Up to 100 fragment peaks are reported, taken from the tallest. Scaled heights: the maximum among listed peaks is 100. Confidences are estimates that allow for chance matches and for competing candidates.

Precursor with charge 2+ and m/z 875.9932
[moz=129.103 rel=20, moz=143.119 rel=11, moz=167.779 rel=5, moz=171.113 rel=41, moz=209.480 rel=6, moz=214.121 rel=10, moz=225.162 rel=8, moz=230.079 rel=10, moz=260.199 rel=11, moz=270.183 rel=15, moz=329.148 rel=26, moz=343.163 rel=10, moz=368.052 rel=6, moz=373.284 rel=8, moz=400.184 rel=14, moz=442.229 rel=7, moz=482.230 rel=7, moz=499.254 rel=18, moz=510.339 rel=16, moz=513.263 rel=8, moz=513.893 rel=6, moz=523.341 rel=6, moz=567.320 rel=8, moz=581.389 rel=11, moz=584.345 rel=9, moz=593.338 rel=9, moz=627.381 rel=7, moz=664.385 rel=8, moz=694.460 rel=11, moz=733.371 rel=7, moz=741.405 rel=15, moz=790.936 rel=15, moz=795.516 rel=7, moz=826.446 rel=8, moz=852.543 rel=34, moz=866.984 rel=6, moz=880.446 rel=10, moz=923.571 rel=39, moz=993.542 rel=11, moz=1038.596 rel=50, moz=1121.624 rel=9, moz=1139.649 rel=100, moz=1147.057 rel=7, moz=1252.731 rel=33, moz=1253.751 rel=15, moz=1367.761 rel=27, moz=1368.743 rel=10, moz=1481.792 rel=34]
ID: VAVNDLTDAGTLAHLLK
Assignment confidence: firm
Also possible: none
PTMs: none
Molecular formula: C77H131N21O25
Monoisotopic mass: 1749.9625 Da
Error: +5.3 ppm
Cleavages seen: 15 of 16
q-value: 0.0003
From protein: Glyceraldehyde-3-phosphate dehydrogenase (SAMN02745219_00963, A0A1M6DLS5)
Precursor neutral mass: 1749.972 Da
Assigned peaks:
260.199 y2
373.284 y3
510.339 y4
581.389 y5
694.460 y6
795.516 y7
852.543 y8
923.571 y9
1038.596 y10
1139.649 y11
1252.731 y12
1367.761 y13
1481.792 y14
741.405 y14++
790.936 y15++
826.446 y16++
171.113 b2
270.183 b3
499.254 b5
129.103 y1-H2O
1121.624 y11-H2O
482.230 b5-NH3
143.119 a2
866.984 precursor-H2O++
214.121 internal VN
230.079 internal ND
329.148 internal VND
343.163 internal NDL
400.184 internal AVND
442.229 internal VNDL

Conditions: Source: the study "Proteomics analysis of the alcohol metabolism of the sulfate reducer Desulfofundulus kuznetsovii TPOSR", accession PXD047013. Sampled organism(s): Desulfofundulus sp. TPOSR. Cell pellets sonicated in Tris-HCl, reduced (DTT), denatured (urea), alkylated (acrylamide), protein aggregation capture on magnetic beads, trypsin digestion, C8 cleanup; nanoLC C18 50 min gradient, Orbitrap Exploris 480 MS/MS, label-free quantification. Recorded for this sample: strain: TPOSR (DSM 110707); genome: GCF_011393055.1; material: cells; treatment: lactate (20 mM) as electron donor; time: mid-exponential phase. Peptides were generated by digestion with trypsin. The instrument in this experiment was Orbitrap Exploris 480; ions were fragmented by HCD.